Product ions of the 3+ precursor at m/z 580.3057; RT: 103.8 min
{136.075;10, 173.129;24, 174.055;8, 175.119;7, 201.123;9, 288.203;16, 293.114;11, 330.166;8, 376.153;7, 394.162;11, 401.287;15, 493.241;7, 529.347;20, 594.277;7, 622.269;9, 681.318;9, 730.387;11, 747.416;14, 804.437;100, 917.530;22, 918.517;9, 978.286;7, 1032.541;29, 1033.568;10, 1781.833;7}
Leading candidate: TVYETLDIGW[Dioxidation]QLLR, strong, 90%
Mods: dioxidation on W10
Formula: C79H123N19O25
Calculated mass: 1737.8938 Da
Precursor mass error: +0.9 ppm
Cleavages seen: 9 of 13
From protein: V-type proton ATPase subunit B, brain isoform (Atp6v1b2, P62815)
Position in protein: 472-485
Protein's organism: Rattus norvegicus
Assigned peaks:
| m/z | ion |
|---|---|
| 136.075 | Imm-Y |
| 173.129 | a2 |
| 175.119 | y1 |
| 201.123 | b2 |
| 288.203 | y2 |
| 293.114 | int YE |
| 330.166 | int TLD |
| 376.153 | int YET-H2O |
| 394.162 | int YET |
| 401.287 | y3 |
| 529.347 | y4 |
| 594.277 | b5 |
| 730.387 | y5-NH3 |
| 747.416 | y5 |
| 804.437 | y6 |
| 1032.541 | y8 |

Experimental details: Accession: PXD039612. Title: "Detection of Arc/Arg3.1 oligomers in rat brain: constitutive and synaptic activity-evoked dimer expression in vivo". Sample from Rattus norvegicus. The proteins were cleaved with trypsin. Mass spectrometer Orbitrap Exploris 480, fragmentation HCD.